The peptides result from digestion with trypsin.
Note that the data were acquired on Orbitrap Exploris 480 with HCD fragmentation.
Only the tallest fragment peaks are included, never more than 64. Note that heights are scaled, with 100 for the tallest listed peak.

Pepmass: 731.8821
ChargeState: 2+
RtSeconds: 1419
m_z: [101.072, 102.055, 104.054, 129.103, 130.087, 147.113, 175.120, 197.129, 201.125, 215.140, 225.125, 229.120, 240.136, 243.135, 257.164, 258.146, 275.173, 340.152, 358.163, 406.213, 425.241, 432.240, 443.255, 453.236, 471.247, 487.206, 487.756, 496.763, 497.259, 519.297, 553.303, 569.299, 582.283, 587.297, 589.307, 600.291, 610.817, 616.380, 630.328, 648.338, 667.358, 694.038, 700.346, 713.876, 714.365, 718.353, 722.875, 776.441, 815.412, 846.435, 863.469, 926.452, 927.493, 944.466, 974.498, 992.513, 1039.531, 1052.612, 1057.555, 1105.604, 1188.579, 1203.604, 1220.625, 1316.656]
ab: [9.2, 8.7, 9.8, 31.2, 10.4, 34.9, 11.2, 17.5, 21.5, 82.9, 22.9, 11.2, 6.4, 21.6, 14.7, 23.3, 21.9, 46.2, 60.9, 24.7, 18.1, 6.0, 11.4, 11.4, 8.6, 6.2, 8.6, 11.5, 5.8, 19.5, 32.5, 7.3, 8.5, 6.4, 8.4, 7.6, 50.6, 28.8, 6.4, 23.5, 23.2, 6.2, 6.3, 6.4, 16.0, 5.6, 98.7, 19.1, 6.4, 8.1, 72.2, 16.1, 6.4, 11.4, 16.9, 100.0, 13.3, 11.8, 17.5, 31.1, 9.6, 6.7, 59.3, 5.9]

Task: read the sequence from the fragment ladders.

Precursor m/z 731.8821, charge 2+, neutral mass 1461.750 Da.

y fragments, read from the C-terminus, starting with one water and one proton (19.018):
y1 147.113: +128.095 = K
y2 275.173: +128.060 = Q
y3 406.213: +131.040 = M
y4 519.297: +113.084 = L/I
y5 648.338: +129.041 = E
y6 776.441: +128.103 = K
y7 863.469: +87.028 = S
y8 992.513: +129.044 = E
y9 1105.604: +113.091 = L/I
y10 1220.625: +115.021 = D
From the last y ion to the whole peptide (MH+): 242.13 = a gap, perhaps E + L/I, or K + N

b series, N-terminal end first, starting from the mass of a proton (1.007):
b2 243.135: +242.128 = a gap, perhaps E + L/I, or K + N
b3 358.163: +115.028 = D
b4 471.247: +113.084 = L/I
b5 600.291: +129.044 = E
b7 815.412: +215.121 = a gap, perhaps K + S
b8 944.466: +129.054 = E
b9 1057.555: +113.089 = L/I
b10 1188.579: +131.024 = M
b11 1316.656: +128.077 = Q
Mass difference, last b ion to MH+ minus H2O: 128.09 = K

Partial sequence: {242.128}DLESKELMQK. Leu and Ile weigh the same, so both are written L.

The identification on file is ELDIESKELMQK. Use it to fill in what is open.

EL accounts for the 242.128 gap (calc. 242.127).
The whole peptide comes to 1461.738 Da, against 1461.750 measured.

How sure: high
Ions assigned: {"imm(Q)": 101.072, "a1": 102.055, "imm(M)": 104.054, "y1-H2O": 129.103, "y1-NH3": 130.087, "y1": 147.113, "LD-CO internal": 201.125, "a2": 215.140, "b2-H2O": 225.125, "LD internal": 229.120, "b2": 243.135, "y2-H2O": 257.164, "y2-NH3": 258.146, "y2": 275.173, "b3-H2O": 340.152, "b3": 358.163, "y3": 406.213, "y7²⁺": 432.240, "a4": 443.255, "b4-H2O": 453.236, "b4": 471.247, "y8-H2O²⁺": 487.756, "y8²⁺": 496.763, "y4": 519.297, "y9²⁺": 553.303, "b5-H2O": 582.283, "b5": 600.291, "y10²⁺": 610.817, "y5-H2O": 630.328, "y5": 648.338, "y11²⁺": 667.358, "precursor-H2O²⁺": 722.875, "y6": 776.441, "b7": 815.412, "y7-NH3": 846.435, "y7": 863.469, "b8-H2O": 926.452, "b8": 944.466, "y8-H2O": 974.498, "y8": 992.513, "b9-H2O": 1039.531, "b9": 1057.555, "y9": 1105.604, "b10": 1188.579, "y10-NH3": 1203.604, "y10": 1220.625, "b11": 1316.656}